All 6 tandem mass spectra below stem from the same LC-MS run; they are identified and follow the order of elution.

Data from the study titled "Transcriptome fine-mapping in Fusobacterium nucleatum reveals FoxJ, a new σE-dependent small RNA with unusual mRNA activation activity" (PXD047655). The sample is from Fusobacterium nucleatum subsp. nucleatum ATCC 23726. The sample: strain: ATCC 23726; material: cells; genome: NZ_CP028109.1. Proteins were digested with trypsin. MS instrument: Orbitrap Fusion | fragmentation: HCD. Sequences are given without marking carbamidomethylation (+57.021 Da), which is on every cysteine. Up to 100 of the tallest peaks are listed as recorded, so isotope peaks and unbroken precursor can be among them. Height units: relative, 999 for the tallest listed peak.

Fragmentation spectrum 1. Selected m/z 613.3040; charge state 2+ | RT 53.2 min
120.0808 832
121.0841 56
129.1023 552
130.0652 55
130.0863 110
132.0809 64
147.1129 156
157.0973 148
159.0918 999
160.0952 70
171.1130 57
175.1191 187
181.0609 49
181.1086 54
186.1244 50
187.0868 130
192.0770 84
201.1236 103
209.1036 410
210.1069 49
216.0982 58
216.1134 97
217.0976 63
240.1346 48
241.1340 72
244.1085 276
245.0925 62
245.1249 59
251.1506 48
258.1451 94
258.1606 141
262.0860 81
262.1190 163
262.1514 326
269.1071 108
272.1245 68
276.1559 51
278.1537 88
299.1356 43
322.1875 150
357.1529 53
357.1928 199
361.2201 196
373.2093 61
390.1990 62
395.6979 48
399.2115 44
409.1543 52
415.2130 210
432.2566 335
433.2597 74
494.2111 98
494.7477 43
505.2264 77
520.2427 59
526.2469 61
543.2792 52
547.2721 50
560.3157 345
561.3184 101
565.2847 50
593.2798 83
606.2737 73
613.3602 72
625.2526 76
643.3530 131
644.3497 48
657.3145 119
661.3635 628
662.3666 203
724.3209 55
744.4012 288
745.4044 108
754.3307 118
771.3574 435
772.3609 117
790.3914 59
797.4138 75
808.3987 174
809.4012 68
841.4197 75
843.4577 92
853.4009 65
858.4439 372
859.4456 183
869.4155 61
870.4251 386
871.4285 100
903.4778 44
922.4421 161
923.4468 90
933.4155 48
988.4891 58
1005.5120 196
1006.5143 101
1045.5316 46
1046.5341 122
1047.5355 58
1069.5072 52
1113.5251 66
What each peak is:
120.0808	immonium F
661.3635	y6
129.1023	a2
858.4439	y8-CH4SO
560.3157	y5
432.2566	y4
262.1514	y2
744.4012	y7-CH4SO
662.3666	y6 M+1
1005.5120	y9-CH4SO
361.2201	y3
175.1191	y1
859.4456	y8-CH4SO M+1
808.3987	y7
922.4421	y8
157.0973	b2
643.3530	y6-H2O
745.4044	y7-CH4SO M+1
561.3184	y5 M+1
1006.5143	y9-CH4SO M+1
258.1451	int(AVS)
923.4468	y8 M+1
433.2597	y4 M+1
809.4012	y7 M+1
790.3914	y7-H2O
245.1249	y2-NH3
121.0841	immonium F M+1
1069.5072	y9
409.1543	int(FNM[+15.9949])
240.1346	int(AVS-H2O)
395.6979	y7-H2O 2+
Peptide: GVFNM[+15.9949]TQAVSR, near certain, 99%
Chemical formula: C51H84N16O17S
Calculated mass: 1224.5921 Da
Precursor error: +1.1 ppm
From protein: 3-oxoacyl-[acyl-carrier-protein] reductase (fabG, D5RE93)
Protein's organism: Fusobacterium nucleatum
Probable second peptide in the scan: LGWVNNQHMK/2 at m/z 613.81, with y1 147.1129, b2 171.1130, y2 278.1537, b3 357.1928, y3 415.2130, y5 657.3145, y6 771.3574, y7 870.4251, y9 1113.5251

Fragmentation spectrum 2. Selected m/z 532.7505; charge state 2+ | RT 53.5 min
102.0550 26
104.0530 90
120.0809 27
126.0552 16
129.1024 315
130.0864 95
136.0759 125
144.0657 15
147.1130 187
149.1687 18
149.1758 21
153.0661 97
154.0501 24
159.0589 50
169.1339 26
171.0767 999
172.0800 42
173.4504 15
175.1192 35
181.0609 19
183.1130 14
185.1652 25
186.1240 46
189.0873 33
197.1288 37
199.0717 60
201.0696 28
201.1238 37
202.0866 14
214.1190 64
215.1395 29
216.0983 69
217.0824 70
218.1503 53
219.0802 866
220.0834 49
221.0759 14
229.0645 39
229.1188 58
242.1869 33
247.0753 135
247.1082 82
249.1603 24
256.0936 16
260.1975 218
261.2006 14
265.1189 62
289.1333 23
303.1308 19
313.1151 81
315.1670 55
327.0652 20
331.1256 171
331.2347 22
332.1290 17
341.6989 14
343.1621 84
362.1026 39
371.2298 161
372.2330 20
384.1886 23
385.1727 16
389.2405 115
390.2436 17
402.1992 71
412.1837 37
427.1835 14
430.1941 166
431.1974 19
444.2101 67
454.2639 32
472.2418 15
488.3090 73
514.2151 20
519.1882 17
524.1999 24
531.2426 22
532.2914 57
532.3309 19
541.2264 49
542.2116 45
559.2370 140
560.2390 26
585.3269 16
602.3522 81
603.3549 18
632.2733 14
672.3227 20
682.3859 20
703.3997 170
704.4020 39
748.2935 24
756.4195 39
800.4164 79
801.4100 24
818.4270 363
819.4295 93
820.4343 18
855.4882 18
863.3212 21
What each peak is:
219.0802	a2
818.4270	y7
129.1024	y1-H2O
260.1975	y2
147.1130	y1
331.1256	int(DTN)
703.3997	y6
430.1941	int(DTNV)
371.2298	y3-H2O
247.0753	b2
389.2405	y3
130.0864	y1-NH3
819.4295	y7 M+1
104.0530	immonium M
343.1621	int(NVE)
313.1151	int(DTN-H2O)
602.3522	y5
800.4164	y7-H2O
488.3090	y4
444.2101	int(TNVE)
315.1670	int(TNV)
220.0834	a2 M+1
229.0645	b2-H2O
362.1026	b3
704.4020	y6 M+1
242.1869	y2-H2O
102.0550	immonium E
372.2330	y3-H2O M+1
431.1974	int(DTNV) M+1
820.4343	y7 M+2
603.3549	y5 M+1
390.2436	y3 M+1
332.1290	int(DTN) M+1
585.3269	y5-NH3
261.2006	y2 M+1
Peptide: DMDTNVEIK, near certain, 99%
Chemical formula: C43H73N11O18S
Calculated mass: 1063.4856 Da
Precursor error: +0.8 ppm
From protein: Endonuclease GajA/Old nuclease/RecF-like AAA domain-containing protein (HMPREF0397_1965, D5RFI0)
Protein's organism: Fusobacterium nucleatum

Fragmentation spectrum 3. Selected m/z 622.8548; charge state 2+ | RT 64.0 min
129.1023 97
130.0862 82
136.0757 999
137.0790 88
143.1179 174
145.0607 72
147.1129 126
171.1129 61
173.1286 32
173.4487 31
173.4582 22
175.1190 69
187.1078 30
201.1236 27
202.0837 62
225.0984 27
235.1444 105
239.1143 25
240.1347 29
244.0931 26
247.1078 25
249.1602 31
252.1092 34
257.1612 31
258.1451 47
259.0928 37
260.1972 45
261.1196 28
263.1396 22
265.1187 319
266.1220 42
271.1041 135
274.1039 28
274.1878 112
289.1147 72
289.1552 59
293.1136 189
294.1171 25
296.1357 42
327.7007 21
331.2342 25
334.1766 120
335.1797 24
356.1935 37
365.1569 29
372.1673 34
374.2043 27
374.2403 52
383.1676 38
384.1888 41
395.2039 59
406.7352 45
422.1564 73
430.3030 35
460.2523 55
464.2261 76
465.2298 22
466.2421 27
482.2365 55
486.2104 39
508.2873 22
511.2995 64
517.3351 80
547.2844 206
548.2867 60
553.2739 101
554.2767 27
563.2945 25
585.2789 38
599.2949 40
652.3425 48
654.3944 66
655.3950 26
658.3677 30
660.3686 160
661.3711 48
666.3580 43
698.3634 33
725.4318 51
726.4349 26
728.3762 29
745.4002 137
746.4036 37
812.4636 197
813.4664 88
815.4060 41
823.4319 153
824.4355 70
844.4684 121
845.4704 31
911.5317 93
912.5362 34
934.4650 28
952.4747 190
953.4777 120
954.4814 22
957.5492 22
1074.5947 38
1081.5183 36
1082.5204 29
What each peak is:
136.0757	immonium Y
812.4636	y8
143.1179	a2
147.1129	y1
334.1766	b3
129.1023	y1-H2O
911.5317	y9
137.0790	immonium Y M+1
813.4664	y8 M+1
130.0862	y1-NH3
517.3351	y5
654.3944	y6
171.1129	b2
395.2039	int(VSAH)
725.4318	y7
258.1451	int(VSA)
406.7352	y8 2+
260.1972	y2
296.1357	int(SAH)
815.4060	b8
383.1676	int(SAHS)
1074.5947	y10
430.3030	y4
912.5362	y9 M+1
240.1347	int(VSA-H2O)
728.3762	b7
655.3950	y6 M+1
726.4349	y7 M+1
331.2342	y3
335.1797	b3 M+1
327.7007	y6 2+
Peptide: GLYVSAHSVALK, near certain, 99%
Chemical formula: C57H93N15O16
Calculated mass: 1243.6925 Da
Precursor error: +2.1 ppm
From protein: DUF4015 domain-containing protein (HMPREF0397_1175, D5RD90)
Protein's organism: Fusobacterium nucleatum
Probable second peptide in the scan: YEEYLSGEVR/2 at m/z 622.79, with y1 175.1190, y2 274.1878, b2 293.1136, b3 422.1564, y4 460.2523, y5 547.2844, y6 660.3686, y7 823.4319, y8 952.4747, y9 1081.5183

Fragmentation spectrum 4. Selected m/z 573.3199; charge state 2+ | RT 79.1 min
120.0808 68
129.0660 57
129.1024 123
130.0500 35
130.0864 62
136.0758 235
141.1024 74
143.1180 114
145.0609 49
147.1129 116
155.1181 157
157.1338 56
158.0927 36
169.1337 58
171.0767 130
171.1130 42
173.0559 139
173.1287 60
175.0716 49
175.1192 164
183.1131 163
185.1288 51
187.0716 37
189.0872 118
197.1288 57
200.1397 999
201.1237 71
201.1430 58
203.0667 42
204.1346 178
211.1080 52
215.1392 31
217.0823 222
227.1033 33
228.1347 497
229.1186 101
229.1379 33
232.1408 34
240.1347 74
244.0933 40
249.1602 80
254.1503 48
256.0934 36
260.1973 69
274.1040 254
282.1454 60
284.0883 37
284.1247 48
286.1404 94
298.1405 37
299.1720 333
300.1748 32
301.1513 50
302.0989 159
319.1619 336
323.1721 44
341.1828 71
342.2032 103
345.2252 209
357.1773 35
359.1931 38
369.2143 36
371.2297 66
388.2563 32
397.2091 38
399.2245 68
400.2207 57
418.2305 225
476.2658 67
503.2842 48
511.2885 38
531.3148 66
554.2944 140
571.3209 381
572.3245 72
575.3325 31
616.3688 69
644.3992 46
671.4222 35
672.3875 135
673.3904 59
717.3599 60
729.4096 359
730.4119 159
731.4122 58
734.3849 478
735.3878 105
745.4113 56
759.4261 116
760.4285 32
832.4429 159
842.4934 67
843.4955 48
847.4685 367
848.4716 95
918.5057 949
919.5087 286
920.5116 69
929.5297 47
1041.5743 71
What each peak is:
200.1397	a2
918.5057	y8
228.1347	b2
734.3849	y6
571.3209	y5
847.4685	y7
299.1720	b3
919.5087	y8 M+1
136.0758	immonium Y
345.2252	y3
175.1192	y1
554.2944	y5-NH3
143.1180	int(GL-CO)
735.3878	y6 M+1
848.4716	y7 M+1
572.3245	y5 M+1
920.5116	y8 M+2
282.1454	b3-NH3
717.3599	y6-NH3
201.1430	a2 M+1
157.1338	int(IA-CO)
211.1080	b2-NH3
185.1288	int(IA)
284.1247	int(PEG)
171.1130	int(GL)
397.2091	int(PEGL)
187.0716	int(EG)
158.0927	y1-NH3
229.1379	b2 M+1
227.1033	int(PE)
300.1748	b3 M+1
Peptide: NIAIYPEGLR, near certain, 99%
Chemical formula: C52H84N14O15
Calculated mass: 1144.6241 Da
Precursor error: +1.0 ppm
From protein: Putative acyl carrier protein (HMPREF0397_0910, D5RCH5)
Protein's organism: Fusobacterium nucleatum

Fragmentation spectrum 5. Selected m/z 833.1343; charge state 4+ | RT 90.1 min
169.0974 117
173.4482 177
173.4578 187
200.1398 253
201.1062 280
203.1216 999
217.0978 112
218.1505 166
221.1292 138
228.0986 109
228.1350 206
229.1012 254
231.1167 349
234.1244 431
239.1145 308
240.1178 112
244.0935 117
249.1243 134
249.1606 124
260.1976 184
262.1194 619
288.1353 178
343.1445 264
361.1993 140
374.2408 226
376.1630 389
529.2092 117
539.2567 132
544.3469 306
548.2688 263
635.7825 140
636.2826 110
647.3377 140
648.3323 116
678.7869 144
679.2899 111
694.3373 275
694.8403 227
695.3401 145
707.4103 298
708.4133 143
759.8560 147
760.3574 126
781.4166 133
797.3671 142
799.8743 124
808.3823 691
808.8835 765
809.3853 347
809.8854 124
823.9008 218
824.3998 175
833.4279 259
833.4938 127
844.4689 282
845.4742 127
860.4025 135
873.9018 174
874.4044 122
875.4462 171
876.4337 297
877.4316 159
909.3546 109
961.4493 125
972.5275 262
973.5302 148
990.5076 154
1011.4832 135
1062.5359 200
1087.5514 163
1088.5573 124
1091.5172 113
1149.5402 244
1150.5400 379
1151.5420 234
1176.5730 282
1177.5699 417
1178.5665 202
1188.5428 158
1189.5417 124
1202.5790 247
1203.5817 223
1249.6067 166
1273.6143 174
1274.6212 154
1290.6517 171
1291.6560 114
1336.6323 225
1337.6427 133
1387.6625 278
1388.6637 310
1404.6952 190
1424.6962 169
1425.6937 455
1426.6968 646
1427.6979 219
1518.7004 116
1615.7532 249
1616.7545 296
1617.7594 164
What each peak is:
203.1216	a2
808.8835	y15 2+ M+1
808.3823	y15 2+
231.1167	b2
809.3853	y15 2+ M+2
1388.6637	y13 M+1
544.3469	y5
707.4103	y6
1616.7545	y15 M+1
844.4689	y7
1387.6625	y13
694.3373	y13 2+
343.1445	int(PMN)
972.5275	y9
1615.7532	y15
1202.5790	y11
694.8403	y13 2+ M+1
374.2408	y3
1203.5817	y11 M+1
260.1976	y2
1273.6143	y12
873.9018	y16 2+
1617.7594	y15 M+2
1087.5514	y10
1274.6212	y12 M+1
973.5302	y9 M+1
759.8560	y14 2+
695.3401	y13 2+ M+2
708.4133	y6 M+1
539.2567	y15 3+
845.4742	y7 M+1
760.3574	y14 2+ M+1
799.8743	y15-NH3 2+
809.8854	y15 2+ M+3
1088.5573	y10 M+1
874.4044	y16 2+ M+1
529.2092	int(PMNAD)
244.0935	int(DGA)
1518.7004	y14
Peptide: VMSEDGKTELTSGTFMPMNADDGAHYGINIK, near certain, 99%
Chemical formula: C141H221N37O50S3
Calculated mass: 3328.5050 Da
Precursor error: +0.9 ppm
From protein: 34 kDa membrane antigen (HMPREF0397_0432, D5RB47)
Protein's organism: Fusobacterium nucleatum

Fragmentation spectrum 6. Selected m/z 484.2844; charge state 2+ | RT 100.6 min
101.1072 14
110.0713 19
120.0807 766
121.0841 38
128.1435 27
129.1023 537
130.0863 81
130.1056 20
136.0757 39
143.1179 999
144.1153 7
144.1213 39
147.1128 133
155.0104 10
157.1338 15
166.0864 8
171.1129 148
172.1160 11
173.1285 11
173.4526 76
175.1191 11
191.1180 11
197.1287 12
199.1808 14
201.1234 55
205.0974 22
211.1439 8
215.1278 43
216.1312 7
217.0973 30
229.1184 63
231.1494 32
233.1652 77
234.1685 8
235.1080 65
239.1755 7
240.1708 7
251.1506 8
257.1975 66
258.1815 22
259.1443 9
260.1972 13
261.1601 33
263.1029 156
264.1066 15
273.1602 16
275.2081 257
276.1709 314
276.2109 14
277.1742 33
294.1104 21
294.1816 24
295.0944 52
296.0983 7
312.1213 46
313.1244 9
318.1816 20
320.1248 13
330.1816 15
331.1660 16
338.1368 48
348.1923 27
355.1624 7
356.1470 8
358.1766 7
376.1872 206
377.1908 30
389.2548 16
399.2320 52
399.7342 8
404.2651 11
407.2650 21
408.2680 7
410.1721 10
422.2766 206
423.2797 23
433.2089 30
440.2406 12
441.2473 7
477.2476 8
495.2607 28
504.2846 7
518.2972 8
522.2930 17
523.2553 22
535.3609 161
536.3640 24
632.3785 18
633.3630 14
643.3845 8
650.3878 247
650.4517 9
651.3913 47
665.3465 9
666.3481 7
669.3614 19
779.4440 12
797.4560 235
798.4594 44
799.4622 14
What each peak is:
143.1179	a2
120.0807	immonium F
129.1023	y1-H2O
276.1709	int(FK)
275.2081	y2
650.3878	y5
797.4560	y6
422.2766	y3
376.1872	int(LFD)
535.3609	y4
263.1029	int(FD)
171.1129	b2
147.1128	y1
130.0863	y1-NH3
233.1652	int(LF-CO)
257.1975	y2-H2O
235.1080	int(FD-CO)
229.1184	int(DI)
201.1234	int(DI-CO)
399.2320	y6 2+
651.3913	y5 M+1
798.4594	y6 M+1
144.1213	a2 M+1
121.0841	immonium F M+1
261.1601	int(LF)
277.1742	int(FK) M+1
433.2089	b4
377.1908	int(LFD) M+1
536.3640	y4 M+1
423.2797	y3 M+1
258.1815	y2-NH3
523.2553	int(FDIF)
318.1816	b3
130.1056	y1-H2O M+1
632.3785	y5-H2O
389.2548	int(IFK)
264.1066	int(FD) M+1
276.2109	y2 M+1
799.4622	y6 M+2
633.3630	y5-NH3
101.1072	immonium K
779.4440	y6-H2O
172.1160	b2 M+1
404.2651	y3-H2O
399.7342	y6 2+ M+1
234.1685	int(LF-CO) M+1
504.2846	int(DIFK)
Peptide: GLFDIFKK, near certain, 99%
Chemical formula: C48H74N10O11
Calculated mass: 966.5539 Da
Precursor error: +0.4 ppm
From protein: PTS system, glucose subfamily, IIA component (ptbA, D5REF6)
Protein's organism: Fusobacterium nucleatum